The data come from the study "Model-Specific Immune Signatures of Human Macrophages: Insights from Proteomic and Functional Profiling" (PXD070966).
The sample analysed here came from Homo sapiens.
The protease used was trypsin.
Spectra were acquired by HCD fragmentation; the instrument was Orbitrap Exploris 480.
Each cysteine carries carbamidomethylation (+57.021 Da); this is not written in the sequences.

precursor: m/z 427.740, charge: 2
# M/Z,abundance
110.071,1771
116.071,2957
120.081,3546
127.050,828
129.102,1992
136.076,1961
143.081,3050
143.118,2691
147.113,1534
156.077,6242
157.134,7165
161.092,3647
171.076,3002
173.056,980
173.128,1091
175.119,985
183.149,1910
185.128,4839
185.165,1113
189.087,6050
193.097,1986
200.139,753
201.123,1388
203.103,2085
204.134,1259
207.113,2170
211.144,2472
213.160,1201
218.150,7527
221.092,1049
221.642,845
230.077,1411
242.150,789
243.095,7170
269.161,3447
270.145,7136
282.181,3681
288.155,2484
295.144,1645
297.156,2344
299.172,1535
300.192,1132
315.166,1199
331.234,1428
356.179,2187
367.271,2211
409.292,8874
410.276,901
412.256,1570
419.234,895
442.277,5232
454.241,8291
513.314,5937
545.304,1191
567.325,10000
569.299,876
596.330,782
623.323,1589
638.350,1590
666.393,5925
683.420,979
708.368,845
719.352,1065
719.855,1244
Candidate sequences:
1. TSVIQGIH (0.98)
Modified residues: none; Cleavages seen: 5 of 7; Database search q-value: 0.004; From protein: Complex III assembly factor LYRM7 (LYRM7, Q5U5X0); Location: 68-75; Taxon: Homo sapiens; Order not fixed by the main ion series: T1-S2, Q5-G6
Matched peaks: {"y5": 567.325, "y4": 454.241, "b3-H2O": 270.145, "y1": 156.077, "b2": 189.087, "y6": 666.393, "internal SVI-H2O": 282.181, "a2": 161.092, "y2": 269.161, "b2-H2O": 171.076, "b3": 288.155, "immonium H": 110.071, "internal IQGI": 412.256, "internal IQG": 299.172, "internal SVI": 300.192, "b6-NH3": 569.299}